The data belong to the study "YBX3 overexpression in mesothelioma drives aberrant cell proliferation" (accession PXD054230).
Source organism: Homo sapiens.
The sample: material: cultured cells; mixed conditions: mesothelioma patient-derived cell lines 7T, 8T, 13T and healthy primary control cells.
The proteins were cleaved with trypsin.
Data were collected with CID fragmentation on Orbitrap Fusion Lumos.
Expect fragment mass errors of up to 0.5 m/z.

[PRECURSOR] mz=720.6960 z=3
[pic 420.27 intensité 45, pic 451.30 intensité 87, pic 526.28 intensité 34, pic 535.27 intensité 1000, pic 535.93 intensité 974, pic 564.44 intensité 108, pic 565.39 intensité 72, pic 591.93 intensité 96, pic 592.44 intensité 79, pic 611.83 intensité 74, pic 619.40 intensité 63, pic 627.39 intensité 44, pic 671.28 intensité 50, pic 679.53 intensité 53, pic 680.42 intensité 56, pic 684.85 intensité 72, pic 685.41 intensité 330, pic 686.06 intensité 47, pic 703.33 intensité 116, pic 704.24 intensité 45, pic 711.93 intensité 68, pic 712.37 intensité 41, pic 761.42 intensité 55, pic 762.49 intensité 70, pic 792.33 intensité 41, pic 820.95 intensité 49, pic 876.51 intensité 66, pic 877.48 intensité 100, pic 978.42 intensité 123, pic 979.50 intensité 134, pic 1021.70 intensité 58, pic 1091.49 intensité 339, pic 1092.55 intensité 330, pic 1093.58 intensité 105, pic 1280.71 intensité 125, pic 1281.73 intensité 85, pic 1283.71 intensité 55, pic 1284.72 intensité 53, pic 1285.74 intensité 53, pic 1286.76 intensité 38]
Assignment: [Acetyl]-SDEFSLADALPEHSPAK[TMTpro] - 90%
Chemical formula: C89[13C]7H147N21[15N]2O33
Error: -2.1 ppm
Taxon: Homo sapiens
Peaks accounted for: 451.30: y1, 535.27: y7++, 591.93: y8++, 619.40: y3, 627.39: y9++, 684.85: y10++, 703.33: b6-H2O, 704.24: b6-H2O isotope, 762.49: b14-H2O++, 792.33: b7, 978.42: b9, 1091.49: b10